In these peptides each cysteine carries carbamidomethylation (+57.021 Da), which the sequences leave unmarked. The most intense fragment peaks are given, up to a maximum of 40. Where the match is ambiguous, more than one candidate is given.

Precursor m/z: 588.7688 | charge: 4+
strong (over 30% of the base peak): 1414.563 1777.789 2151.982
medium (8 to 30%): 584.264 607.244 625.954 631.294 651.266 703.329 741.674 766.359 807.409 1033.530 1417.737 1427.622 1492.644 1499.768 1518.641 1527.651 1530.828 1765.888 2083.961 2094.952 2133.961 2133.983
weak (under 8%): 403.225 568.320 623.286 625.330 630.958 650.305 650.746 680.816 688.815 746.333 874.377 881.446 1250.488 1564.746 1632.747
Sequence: unassigned

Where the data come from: Peptides were generated by digestion with trypsin.